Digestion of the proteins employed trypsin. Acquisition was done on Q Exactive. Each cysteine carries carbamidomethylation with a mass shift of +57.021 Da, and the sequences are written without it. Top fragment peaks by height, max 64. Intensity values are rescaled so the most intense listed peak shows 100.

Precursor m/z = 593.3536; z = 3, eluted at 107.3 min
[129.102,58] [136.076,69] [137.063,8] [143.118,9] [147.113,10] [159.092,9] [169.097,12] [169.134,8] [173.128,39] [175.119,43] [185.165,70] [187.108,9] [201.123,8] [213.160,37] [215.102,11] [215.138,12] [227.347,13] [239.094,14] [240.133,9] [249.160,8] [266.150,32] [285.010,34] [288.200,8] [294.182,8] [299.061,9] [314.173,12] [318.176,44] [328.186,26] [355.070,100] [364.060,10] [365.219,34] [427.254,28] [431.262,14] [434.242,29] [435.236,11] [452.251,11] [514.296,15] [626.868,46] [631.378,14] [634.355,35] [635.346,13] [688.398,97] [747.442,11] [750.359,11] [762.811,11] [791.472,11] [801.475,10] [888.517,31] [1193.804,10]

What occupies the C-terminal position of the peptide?
K, that is, lysine.

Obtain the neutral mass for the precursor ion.
1777.039 Da, obtained as 3 × (m/z − 1.00728).

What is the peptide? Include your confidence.
LVDVVPPAVSLGSLLGGGK
Est. probability: 0.99

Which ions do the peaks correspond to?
{"y1": 147.113, "y4": 318.176, "y5": 431.262, "y7": 631.378, "y8": 688.398, "y9": 801.475, "y10": 888.517, "y14++": 626.868, "b2": 213.160, "b3": 328.186, "b4": 427.254, "b8": 791.472, "y1-H2O": 129.102, "y2-NH3": 187.108, "a2": 185.165, "internal PPA": 266.150, "internal VPP": 294.182, "internal VDV": 314.173, "internal VPPA": 365.219, "internal PPAVS": 452.251}

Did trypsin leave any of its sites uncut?
Missed cleavages: none.

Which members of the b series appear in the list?
b2, b3, b4 and b8.

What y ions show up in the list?
y1, y4, y5, y7, y8, y9, y10 and y14.